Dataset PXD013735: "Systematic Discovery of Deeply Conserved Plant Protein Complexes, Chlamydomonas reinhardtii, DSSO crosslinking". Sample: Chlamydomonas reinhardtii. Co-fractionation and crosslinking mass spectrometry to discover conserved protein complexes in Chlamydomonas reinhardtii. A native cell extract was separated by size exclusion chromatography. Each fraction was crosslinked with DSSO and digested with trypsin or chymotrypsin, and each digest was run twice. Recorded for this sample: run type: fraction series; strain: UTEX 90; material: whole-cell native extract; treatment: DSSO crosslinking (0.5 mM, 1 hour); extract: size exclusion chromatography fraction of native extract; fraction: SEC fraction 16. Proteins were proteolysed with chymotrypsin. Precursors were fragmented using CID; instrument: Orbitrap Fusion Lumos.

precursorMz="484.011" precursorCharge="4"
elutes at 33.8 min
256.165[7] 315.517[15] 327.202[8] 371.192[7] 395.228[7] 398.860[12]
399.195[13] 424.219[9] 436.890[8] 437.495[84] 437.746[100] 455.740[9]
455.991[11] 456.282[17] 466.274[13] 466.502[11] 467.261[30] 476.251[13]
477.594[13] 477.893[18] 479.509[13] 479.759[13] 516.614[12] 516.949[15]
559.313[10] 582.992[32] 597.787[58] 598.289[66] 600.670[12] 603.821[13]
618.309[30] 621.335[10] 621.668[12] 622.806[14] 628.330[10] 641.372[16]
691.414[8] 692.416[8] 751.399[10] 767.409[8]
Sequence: ADAKEIVFDQESRRRL
Chance of being right: 90%
Other contenders: none close
Chemical formula: C82H137N27O27
Bond coverage: 7 of 15
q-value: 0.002
Measured neutral mass: 1932.015 Da
Termini: one end was not made by the enzyme
Annotated peaks: 437.746 (y14⁴⁺+i); 437.495 (y14⁴⁺); 582.992 (y14³⁺); 315.517 (y7³⁺); 516.949 (y12³⁺+i); 479.759 (precursor-NH3⁴⁺); 479.509 (precursor-H2O⁴⁺); 603.821 (y9²⁺); 516.614 (y12³⁺); 621.668 (y15³⁺+i); 559.313 (y13³⁺); 628.330 (b6); 621.335 (y15³⁺)